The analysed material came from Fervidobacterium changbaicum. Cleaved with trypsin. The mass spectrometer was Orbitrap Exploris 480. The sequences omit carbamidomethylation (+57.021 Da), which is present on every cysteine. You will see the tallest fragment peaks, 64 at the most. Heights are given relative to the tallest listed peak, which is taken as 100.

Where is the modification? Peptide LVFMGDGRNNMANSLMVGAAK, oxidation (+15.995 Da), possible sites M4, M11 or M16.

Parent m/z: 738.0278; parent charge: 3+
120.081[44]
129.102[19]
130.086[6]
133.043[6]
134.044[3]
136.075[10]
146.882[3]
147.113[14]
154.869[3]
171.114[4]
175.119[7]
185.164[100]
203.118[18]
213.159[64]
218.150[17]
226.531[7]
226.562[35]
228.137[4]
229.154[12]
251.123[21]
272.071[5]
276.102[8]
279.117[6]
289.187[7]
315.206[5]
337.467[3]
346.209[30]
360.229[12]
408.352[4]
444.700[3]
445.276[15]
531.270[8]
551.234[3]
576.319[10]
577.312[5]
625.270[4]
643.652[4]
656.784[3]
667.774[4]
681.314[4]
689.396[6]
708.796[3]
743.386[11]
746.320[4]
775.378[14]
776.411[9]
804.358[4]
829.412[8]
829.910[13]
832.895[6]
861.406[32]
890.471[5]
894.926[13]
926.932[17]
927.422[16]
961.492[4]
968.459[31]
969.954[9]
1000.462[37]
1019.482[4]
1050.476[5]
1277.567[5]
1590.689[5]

Localized to M11: LVFMGDGRNNM[Oxidation]ANSLMVGAAK. ion(s): y6 at 576.319, y7 at 689.396 and y9 at 890.471 | fits: M11 | does not fit: M16. The assignment to M11 agrees with y15²⁺ at 775.378, y16²⁺ at 832.895 and y17²⁺ at 861.406, while the assignment to M4 does not.

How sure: 0.99
Fragment assignments: 120.081 = immonium F, 129.102 = y1-H2O, 130.086 = y1-NH3, 147.113 = y1, 185.164 = a2, 213.159 = b2, 218.150 = y2, 251.123 = int FM-CO, 279.117 = int FM, 289.187 = y3, 346.209 = y4, 360.229 = b3, 445.276 = y5, 576.319 = y6, 689.396 = y7, 743.386 = y15-CH4SO²⁺, 775.378 = y15²⁺, 829.412 = y17-CH4SO²⁺, 829.910 = y17-CH4SO²⁺+i, 832.895 = y16²⁺, 861.406 = y17²⁺, 890.471 = y9, 894.926 = y18-CH4SO²⁺, 926.932 = y18²⁺, 968.459 = y19-CH4SO²⁺, 1000.462 = y19²⁺